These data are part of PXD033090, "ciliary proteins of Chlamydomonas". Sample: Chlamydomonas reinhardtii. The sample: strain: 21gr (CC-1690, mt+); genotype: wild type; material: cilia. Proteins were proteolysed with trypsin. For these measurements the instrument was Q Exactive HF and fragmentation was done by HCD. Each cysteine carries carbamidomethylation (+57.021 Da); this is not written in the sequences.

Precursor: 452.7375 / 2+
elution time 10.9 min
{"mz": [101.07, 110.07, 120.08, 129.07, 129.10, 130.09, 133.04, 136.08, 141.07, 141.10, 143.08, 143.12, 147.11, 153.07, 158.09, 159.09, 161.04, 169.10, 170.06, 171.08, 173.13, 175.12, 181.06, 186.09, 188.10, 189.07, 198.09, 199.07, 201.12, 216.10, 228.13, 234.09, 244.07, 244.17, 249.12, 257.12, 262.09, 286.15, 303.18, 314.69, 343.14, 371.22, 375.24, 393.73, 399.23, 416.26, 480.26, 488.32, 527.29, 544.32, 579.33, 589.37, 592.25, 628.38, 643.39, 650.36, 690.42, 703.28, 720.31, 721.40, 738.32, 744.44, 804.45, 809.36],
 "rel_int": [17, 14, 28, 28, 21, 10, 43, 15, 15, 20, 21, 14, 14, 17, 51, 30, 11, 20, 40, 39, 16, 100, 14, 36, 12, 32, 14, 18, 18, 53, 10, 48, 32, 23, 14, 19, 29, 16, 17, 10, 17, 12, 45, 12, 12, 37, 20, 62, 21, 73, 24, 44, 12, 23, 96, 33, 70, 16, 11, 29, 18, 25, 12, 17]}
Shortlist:
* CTVQLQR - confident, 99%
Chemical formula: C36H65N13O12S
Monoisotopic mass: 903.4596 Da
Precursor mass error: +0.9 ppm
Explained intensity: 36%
Bonds covered: 6 of 6
Protein: Uncharacterized protein (CHLRE_09g392282v5, A0A2K3DE97)
Taxon: Chlamydomonas reinhardtii
Residues whose order the peaks leave open: none
Assignments: 101.07 (Q immonium), 133.04 (a1), 158.09 (y1-NH3), 175.12 (y1), 234.09 (a2), 244.07 (b2-H2O), 262.09 (b2), 286.15 (y2-NH3), 303.18 (y2), 343.14 (b3-H2O), 399.23 (y3-NH3), 416.26 (y3), 527.29 (y4-NH3), 544.32 (y4), 643.39 (y5), 744.44 (y6)
Probably co-isolated: TNTTITVR (2+), giving 216.10 (b2), 375.24 (y3), 488.32 (y4), 589.37 (y5), 690.42 (y6)